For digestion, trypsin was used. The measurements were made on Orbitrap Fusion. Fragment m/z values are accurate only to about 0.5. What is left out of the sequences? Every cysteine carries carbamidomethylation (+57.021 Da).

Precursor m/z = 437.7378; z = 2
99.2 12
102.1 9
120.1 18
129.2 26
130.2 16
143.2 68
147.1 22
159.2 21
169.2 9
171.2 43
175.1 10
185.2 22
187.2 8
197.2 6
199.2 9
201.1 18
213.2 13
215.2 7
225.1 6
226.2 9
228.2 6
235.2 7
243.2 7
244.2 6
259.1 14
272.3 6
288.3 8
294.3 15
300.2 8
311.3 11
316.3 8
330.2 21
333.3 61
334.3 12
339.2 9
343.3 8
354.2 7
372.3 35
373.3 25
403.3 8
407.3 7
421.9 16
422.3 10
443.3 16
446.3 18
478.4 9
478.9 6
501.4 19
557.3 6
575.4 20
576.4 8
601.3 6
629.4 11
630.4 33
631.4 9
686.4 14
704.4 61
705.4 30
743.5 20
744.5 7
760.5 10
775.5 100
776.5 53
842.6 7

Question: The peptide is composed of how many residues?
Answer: Residues: 7.

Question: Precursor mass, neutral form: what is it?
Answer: 873.461 Da, obtained as 2 × (m/z − 1.00728).

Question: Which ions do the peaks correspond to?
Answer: 147.1 = y1+ +K; 333.3 = y2+ +W; 446.3 = y3+ +L; 575.4 = y4+ +E; 288.3 = y4++; 704.4 = y5+ +E; 775.5 = y6+ +A; 171.2 = b2+ +VA; 300.2 = b3+ +E; 129.2 = y1-H2O+; 316.3 = y2-NH3+; 557.3 = y4-H2O+; 686.4 = y5-H2O+; 143.2 = a2+; 272.3 = a3+; 159.2 = Imm-W; 576.4 = y4+ M+1; 705.4 = y5+ M+1; 776.5 = y6+ M+1

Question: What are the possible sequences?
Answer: VAEELWK
P(correct): 99%
Other possibilities: nothing close

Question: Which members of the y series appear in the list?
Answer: y1, y2, y3, y4, y5 and y6.

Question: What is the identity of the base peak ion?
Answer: m/z 775.5: y6+, the last 6 residues (AEELWK), charge 1+.

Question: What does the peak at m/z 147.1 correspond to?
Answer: m/z 147.1 is due to y1+, that is, the last residue (K), charge 1+.